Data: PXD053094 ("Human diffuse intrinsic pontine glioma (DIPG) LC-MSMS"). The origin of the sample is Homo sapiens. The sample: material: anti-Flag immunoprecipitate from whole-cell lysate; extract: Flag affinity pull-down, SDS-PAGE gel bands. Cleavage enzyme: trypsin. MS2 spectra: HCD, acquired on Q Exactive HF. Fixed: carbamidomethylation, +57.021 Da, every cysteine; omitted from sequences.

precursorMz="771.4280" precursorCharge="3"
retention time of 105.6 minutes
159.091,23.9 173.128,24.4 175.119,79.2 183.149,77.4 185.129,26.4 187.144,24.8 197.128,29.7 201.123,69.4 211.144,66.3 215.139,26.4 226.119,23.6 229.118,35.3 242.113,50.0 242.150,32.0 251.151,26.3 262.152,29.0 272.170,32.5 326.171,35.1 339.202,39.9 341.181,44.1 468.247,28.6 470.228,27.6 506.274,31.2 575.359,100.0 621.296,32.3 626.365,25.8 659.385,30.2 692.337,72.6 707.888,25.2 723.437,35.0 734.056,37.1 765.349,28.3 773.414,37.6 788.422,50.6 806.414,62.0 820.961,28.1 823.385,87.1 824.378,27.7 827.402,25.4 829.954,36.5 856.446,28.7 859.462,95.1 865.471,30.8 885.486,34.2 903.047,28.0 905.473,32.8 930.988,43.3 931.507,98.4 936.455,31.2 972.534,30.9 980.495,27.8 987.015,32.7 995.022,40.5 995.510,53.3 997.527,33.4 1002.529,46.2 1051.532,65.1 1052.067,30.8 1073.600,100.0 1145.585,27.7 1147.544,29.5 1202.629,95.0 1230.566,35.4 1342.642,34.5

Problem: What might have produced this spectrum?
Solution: LPLQMALTELETLAEKLNER, confident

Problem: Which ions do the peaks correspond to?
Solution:
y1	175.119
a2	183.149
b2	211.144
internal-PLQ	339.202
y5	659.385
y13++	773.414
y6	788.422
y14-H2O++	820.961
y14++	829.954
y7	859.462
y15++	865.471
y16++	930.988
y8	972.534
b9-NH3	980.495
y17++	995.022
b9	997.527
y9	1073.600
y10	1202.629